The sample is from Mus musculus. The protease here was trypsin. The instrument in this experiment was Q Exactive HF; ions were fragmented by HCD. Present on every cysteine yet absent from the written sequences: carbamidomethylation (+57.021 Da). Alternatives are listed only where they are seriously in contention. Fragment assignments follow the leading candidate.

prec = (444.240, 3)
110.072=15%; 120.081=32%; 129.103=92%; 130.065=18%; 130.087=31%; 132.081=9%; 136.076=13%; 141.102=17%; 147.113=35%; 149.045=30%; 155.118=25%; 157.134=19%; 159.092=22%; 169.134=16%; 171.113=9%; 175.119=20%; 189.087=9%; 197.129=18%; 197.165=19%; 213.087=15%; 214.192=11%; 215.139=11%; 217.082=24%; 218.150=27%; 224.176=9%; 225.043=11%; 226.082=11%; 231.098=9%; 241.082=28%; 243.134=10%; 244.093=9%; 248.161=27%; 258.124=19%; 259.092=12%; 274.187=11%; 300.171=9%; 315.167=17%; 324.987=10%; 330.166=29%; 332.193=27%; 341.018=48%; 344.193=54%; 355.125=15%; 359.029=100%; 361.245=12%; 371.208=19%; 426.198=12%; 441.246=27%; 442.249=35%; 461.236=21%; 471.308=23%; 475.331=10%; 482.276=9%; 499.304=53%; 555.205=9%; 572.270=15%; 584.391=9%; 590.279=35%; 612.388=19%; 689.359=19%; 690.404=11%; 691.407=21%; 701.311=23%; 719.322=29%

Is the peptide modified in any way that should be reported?
No reportable modification.

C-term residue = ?
Lysine (K)

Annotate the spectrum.
147.113 [y1 +K], 218.150 [y2 +A], 332.193 [y3 +N], 461.236 [y4 +E], 590.279 [y5 +E], 719.322 [y6 +E], 499.304 [b4], 612.388 [b5 +L], 129.103 [y1-H2O], 130.087 [y1-NH3], 315.167 [y3-NH3], 572.270 [y5-H2O], 701.311 [y6-H2O], 224.176 [b2-H2O], 482.276 [b4-NH3], 214.192 [a2], 471.308 [a4], 584.391 [a5], 371.208 [int. IWA], 159.092 [imm(W)]

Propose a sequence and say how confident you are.
KIWALEEENAK (99%)